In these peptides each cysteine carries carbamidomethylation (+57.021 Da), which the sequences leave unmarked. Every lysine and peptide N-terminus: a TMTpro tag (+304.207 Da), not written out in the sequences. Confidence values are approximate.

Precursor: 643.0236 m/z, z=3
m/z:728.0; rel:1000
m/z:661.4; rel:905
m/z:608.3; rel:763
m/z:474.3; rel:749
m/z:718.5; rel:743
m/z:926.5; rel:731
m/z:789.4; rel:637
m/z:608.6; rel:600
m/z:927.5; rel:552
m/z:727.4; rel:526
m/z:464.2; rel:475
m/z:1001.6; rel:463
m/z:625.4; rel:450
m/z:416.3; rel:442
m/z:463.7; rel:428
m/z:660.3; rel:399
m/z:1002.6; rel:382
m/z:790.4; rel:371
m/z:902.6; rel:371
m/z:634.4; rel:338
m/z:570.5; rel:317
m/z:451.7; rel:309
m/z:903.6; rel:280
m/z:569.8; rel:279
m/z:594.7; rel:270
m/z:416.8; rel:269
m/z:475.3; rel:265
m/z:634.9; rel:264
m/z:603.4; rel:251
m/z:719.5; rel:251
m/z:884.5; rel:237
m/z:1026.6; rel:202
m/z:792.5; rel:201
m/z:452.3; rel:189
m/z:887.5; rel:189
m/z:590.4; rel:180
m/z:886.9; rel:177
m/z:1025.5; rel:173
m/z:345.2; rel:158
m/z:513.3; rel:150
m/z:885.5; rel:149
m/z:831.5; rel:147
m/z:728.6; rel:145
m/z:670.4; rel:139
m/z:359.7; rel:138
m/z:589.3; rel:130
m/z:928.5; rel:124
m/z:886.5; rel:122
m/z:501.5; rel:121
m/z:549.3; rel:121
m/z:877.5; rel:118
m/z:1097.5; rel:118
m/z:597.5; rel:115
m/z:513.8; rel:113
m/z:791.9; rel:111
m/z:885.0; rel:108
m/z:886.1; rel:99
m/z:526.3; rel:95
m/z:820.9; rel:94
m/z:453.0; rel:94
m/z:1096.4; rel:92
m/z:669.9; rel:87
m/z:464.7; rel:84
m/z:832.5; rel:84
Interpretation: LTAQLAVHEADEGLR
ID confidence: secure, 99%
Modifications: only the fixed ones
Elemental formula: C77[13C]7H140N22[15N]2O27
Calculated monoisotopic mass: 1926.0495 Da
Matched intensity: 46%
Cleavages seen: 10 of 14
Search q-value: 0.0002
Protein match: Uncharacterized protein (KY5_0425, A0A291Q1P0)
Protein positions: 93-107
Protein's organism: Streptomyces formicae
Measured neutral mass: 1926.049 Da
Order not shown by the fragments: L1-A3, G13-R15
Labelled peaks:
m/z 345.2: y3
m/z 464.2: y8 2+
m/z 474.3: y4
m/z 475.3: y4 isotope
m/z 501.5: b7 2+
m/z 513.3: y9 2+
m/z 549.3: y10 2+
m/z 569.8: b8 2+
m/z 589.3: y5
m/z 590.4: b3
m/z 634.4: b9 2+
m/z 660.3: y6
m/z 718.5: b4
m/z 719.5: b4 isotope
m/z 727.4: b11 2+
m/z 789.4: y7
m/z 790.4: y7 isotope
m/z 791.9: b12 2+
m/z 831.5: b5
m/z 832.5: b5 isotope
m/z 902.6: b6
m/z 926.5: y8
m/z 927.5: y8 isotope
m/z 1001.6: b7
m/z 1025.5: y9

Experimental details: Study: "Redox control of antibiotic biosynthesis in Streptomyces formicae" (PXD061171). The sample was prepared from Streptomyces formicae. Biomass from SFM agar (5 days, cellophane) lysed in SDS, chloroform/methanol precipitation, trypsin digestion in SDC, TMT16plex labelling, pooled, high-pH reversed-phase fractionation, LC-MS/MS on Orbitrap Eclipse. The sample: material: whole-cell biomass; medium: SFM agar; time: 5 days growth. Proteolytic enzyme: trypsin. Fragmentation was carried out by CID, with Orbitrap Eclipse as the instrument. Fragment m/z values are accurate only to about 0.5.